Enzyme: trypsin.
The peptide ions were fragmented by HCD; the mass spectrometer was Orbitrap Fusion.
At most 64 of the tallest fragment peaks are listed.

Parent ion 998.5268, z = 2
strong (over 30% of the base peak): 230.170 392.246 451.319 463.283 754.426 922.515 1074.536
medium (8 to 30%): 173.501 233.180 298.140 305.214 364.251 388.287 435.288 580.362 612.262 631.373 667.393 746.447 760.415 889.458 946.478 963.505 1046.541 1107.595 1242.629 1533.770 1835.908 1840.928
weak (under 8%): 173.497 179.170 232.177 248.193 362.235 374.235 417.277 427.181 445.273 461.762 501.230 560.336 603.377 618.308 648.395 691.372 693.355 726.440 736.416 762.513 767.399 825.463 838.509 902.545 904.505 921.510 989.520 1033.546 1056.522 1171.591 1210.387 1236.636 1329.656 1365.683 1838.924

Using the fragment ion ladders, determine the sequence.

The precursor ion at m/z 998.5268 carries charge 2+, so its neutral mass is 1995.039 Da.

Reading the y ions from the C-terminus, with water plus a proton (19.018) as the start:
y1 451.319: +432.301 = K(+304.21)
y2 580.362: +129.043 = E
y3 667.393: +87.031 = S
y4 754.426: +87.033 = S
y5 825.463: +71.037 = A
y6 922.515: +97.052 = P
y8 1107.595: +185.080 = maybe A + N, or G + Q; order not shown
y9 1236.636: +129.041 = E
y10 1365.683: +129.047 = E
y12 1533.770: +168.087 = maybe A + P; order not shown
Whole peptide (MH+) minus the last y ion: 462.28 = maybe A + S, or G + T, after taking off the terminal +304.21; order not shown

Beginning at a proton (1.007), read the b ions from the N-terminus:
b1 392.246: +391.239 = S with the terminal +304.21
b2 463.283: +71.037 = A
b3 560.336: +97.053 = P
b4 631.373: +71.037 = A
b5 760.415: +129.042 = E
b6 889.458: +129.043 = E
b7 946.478: +57.020 = G
b8 1074.536: +128.058 = Q
b9 1171.591: +97.055 = P
b10 1242.629: +71.038 = A
b11 1329.656: +87.027 = S
Mass difference, last b ion to MH+ minus H2O: 648.38 = a gap that this step does not resolve

The match is [+304.2071]-SAPAEEGQPASSEK[+304.2071] (calculated mass 1995.041 Da).

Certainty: 99%
Peak annotations:
PAE internal: 298.140
cleaved tag: 305.214
a1: 364.251
b1: 392.246
PAEE internal: 427.181
a2: 435.288
b2-H2O: 445.273
y1: 451.319
b2: 463.283
b3: 560.336
y2: 580.362
a4: 603.377
PAEEGQ internal: 612.262
b4: 631.373
y3: 667.393
y4-H2O: 736.416
y4: 754.426
b5: 760.415
y5: 825.463
b6: 889.458
y6-H2O: 904.505
y6: 922.515
b7: 946.478
parent-H2O++: 989.520
y7-NH3: 1033.546
a8: 1046.541
b8-H2O: 1056.522
b8: 1074.536
y8: 1107.595
b9: 1171.591
y9: 1236.636
b10: 1242.629
b11: 1329.656
y10: 1365.683
y12: 1533.770